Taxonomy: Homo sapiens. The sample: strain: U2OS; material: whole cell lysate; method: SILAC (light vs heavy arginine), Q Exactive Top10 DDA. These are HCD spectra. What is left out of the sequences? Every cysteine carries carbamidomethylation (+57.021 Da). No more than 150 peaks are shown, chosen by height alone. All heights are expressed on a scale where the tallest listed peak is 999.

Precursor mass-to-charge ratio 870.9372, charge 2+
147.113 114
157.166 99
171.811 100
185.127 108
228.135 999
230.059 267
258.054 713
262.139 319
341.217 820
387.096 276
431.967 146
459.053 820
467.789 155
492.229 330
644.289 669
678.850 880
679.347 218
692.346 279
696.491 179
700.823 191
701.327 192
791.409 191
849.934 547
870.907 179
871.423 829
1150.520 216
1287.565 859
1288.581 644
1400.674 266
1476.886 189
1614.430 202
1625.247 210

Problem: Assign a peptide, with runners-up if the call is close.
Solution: (+43.01)-ALILHDDEVTVTEDK
Confidence: very strong

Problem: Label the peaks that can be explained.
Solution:
mz,ion
147.11,y1
262.14,y2
492.23,y4
692.35,y6
791.41,y7
1150.52,y10
1287.57,y11
644.29,y11²⁺
1400.67,y12
700.82,y12²⁺
228.14,b2
341.22,b3
701.33,y12²⁺ M+1

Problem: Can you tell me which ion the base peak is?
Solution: The peak at m/z 228.135 belongs to b2, i.e. the first 2 residues (AL), charge 1+.

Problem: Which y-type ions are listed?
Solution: y1, y2, y4, y6, y7, y10, y11 and y12.